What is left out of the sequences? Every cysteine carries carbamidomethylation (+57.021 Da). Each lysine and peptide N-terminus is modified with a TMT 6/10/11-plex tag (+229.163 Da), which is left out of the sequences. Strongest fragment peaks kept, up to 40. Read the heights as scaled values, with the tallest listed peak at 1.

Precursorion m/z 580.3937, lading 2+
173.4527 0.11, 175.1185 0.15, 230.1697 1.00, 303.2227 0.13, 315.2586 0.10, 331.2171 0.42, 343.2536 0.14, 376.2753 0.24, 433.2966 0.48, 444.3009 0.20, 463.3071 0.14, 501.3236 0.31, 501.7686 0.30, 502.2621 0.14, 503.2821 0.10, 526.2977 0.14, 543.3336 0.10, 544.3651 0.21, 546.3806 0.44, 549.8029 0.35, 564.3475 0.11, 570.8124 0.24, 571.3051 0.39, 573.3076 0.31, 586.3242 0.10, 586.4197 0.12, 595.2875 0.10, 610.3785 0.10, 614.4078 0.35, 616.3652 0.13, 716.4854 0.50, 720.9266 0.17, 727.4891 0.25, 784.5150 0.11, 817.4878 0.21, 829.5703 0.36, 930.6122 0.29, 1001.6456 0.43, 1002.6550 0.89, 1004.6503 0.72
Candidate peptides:
1. TIGIIGK (prob. 0.95)
Modifications: only the fixed ones
Chemical formula: C48[13C]8H100N10[15N]2O13
Theoretical neutral mass: 1158.7742 Da
Mass error: -1.2 ppm
Intensity explained: 43%
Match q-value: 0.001
Stretches of unproven order: none
Interpreted peaks:
173.4527 0.11 none, 175.1185 0.15 none, 230.1697 1.00 whole tag, 303.2227 0.13 a1, 315.2586 0.10 none, 331.2171 0.42 b1, 343.2536 0.14 none, 376.2753 0.24 y1, 433.2966 0.48 y2, 444.3009 0.20 b2, 463.3071 0.14 none, 501.3236 0.31 b3, 501.7686 0.30 none, 502.2621 0.14 none, 503.2821 0.10 none, 526.2977 0.14 none, 543.3336 0.10 none, 544.3651 0.21 none, 546.3806 0.44 y3, 549.8029 0.35 none, 564.3475 0.11 none, 570.8124 0.24 none, 571.3051 0.39 none, 573.3076 0.31 none, 586.3242 0.10 none, 586.4197 0.12 none, 595.2875 0.10 none, 610.3785 0.10 none, 614.4078 0.35 b4, 616.3652 0.13 none, 716.4854 0.50 y5, 720.9266 0.17 none, 727.4891 0.25 b5, 784.5150 0.11 b6, 817.4878 0.21 none, 829.5703 0.36 y6, 930.6122 0.29 none, 1001.6456 0.43 none, 1002.6550 0.89 none, 1004.6503 0.72 none

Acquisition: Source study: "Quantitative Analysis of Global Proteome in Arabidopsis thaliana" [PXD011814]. This one is from Arabidopsis thaliana. The sample: material: seedling. The protein sample was treated with trypsin for digestion. These are HCD spectra acquired on Q Exactive.